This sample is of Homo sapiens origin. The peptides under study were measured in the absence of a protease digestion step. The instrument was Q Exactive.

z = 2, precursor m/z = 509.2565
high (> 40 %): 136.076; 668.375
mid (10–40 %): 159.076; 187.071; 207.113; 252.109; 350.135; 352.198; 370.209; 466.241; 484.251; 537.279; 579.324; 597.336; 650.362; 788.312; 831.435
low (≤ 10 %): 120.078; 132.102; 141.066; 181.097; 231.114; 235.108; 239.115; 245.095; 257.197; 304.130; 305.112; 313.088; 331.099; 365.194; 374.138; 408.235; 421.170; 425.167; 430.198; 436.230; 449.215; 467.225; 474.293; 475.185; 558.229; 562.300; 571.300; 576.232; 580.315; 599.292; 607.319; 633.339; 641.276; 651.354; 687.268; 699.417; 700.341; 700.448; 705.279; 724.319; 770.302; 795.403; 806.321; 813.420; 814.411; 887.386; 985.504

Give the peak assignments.
y1 at 132.102, imm. Y at 136.076, a2 at 159.076, b2 at 187.071, int AY-CO at 207.113, int AY at 235.108, int HT at 239.115, int NH at 252.109, b3 at 350.135, y3-H2O at 352.198, int LNH at 365.194, y3 at 370.209, b4 at 421.170, int ALNH at 436.230, y4-H2O at 466.241, y4-NH3 at 467.225, y4 at 484.251, y5-H2O at 579.324, y5-NH3 at 580.315, y5 at 597.336, y6-H2O at 650.362, y6-NH3 at 651.354, y6 at 668.375, y7-H2O at 813.420, y7-NH3 at 814.411, y7 at 831.435

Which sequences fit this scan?
DAYALNHTL 99%

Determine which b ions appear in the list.
b2, b3 and b4.

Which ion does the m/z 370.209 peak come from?
The signal at m/z 370.209 corresponds to y3, namely the last 3 residues (HTL), charge 1+.